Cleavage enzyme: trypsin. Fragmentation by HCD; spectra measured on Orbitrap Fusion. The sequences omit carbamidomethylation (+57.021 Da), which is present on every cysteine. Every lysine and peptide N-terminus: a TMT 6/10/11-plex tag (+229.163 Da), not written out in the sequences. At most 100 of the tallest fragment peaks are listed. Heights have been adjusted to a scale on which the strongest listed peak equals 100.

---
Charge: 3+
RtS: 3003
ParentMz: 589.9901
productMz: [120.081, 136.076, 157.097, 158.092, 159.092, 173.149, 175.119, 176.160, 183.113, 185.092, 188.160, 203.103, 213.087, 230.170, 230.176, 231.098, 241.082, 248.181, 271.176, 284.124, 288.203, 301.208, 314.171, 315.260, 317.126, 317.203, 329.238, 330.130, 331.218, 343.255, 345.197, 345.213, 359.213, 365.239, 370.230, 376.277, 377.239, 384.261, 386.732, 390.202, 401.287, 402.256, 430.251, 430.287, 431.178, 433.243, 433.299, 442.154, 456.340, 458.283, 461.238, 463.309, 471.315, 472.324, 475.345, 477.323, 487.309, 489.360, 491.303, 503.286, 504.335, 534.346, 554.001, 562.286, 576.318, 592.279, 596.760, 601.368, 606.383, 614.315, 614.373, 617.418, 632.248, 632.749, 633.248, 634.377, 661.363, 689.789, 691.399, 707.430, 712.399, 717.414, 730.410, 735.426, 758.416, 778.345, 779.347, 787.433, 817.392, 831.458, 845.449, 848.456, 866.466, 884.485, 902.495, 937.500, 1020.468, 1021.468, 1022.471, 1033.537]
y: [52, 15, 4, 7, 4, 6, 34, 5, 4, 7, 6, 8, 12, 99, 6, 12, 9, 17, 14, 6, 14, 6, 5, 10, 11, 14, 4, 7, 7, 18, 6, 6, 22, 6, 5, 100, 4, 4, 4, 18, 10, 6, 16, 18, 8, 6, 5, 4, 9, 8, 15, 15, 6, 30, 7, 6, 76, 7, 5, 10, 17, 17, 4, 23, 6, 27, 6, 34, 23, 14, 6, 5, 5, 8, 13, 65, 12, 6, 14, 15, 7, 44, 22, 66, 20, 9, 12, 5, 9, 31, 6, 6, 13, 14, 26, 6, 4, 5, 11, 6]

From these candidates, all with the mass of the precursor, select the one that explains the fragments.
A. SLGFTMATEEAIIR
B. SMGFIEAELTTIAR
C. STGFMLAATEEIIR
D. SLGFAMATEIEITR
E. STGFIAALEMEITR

Candidate A: SLGFTMATEEAIIR.

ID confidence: 0.99
Fragment ions: 175.119: y1+ | 288.203: y2+ | 401.287: y3+ | 472.324: y4+ | 601.368: y5+ | 730.410: y6+ | 831.458: y7+ | 902.495: y8+ | 1033.537: y9+ | 317.203: b1+ | 430.287: b2+ | 487.309: b3+ | 634.377: b4+ | 735.426: b5+ | 866.466: b6+ | 937.500: b7+ | 158.092: y1-NH3+ | 271.176: y2-NH3+ | 384.261: y3-NH3+ | 712.399: y6-H2O+ | 884.485: y8-H2O+ | 717.414: b5-H2O+ | 848.456: b6-H2O+ | 606.383: a4+ | 707.430: a5+ | 203.103: TE-CO internal | 213.087: TE-H2O internal | 231.098: TE internal | 314.171: EAI internal | 330.130: EEA internal | 431.178: ATEE internal | 120.081: F immonium | 230.170: intact tag